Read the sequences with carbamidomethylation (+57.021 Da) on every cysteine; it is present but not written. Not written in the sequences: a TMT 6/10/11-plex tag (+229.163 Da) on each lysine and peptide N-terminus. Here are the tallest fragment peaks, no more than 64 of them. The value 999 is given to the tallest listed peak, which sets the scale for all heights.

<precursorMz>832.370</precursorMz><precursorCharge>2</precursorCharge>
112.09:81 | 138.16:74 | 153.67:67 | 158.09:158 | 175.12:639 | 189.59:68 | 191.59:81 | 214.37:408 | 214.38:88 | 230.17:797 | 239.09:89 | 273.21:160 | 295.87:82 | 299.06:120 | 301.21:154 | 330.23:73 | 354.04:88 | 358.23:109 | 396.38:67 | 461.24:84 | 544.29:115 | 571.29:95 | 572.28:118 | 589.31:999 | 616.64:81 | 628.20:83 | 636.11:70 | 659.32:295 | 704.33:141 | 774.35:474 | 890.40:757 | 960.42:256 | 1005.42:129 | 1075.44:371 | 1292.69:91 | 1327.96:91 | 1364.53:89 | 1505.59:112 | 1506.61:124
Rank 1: AGGEDDGEDQSAGAR [very likely]
PTMs: only the fixed ones
Intensity explained: 75%
Bond coverage: 9 of 14
Protein match: Zinc finger protein 787 (Znf787, Q8BIF9)
Taxon: Mus musculus
Interpreted peaks:
- 112.09: immonium R-NH3
- 158.09: y1-NH3
- 175.12: y1
- 230.17: intact tag
- 273.21: a1
- 301.21: b1
- 330.23: a2
- 358.23: b2
- 461.24: y5
- 544.29: b4
- 571.29: y6-H2O
- 572.28: y6-NH3
- 589.31: y6
- 659.32: b5
- 704.33: y7
- 774.35: b6
- 890.40: y9
- 960.42: b8
- 1005.42: y10
- 1075.44: b9

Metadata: Sample species: Mus musculus. The peptides result from digestion with trypsin. The experiment used Q Exactive HF as its mass spectrometer.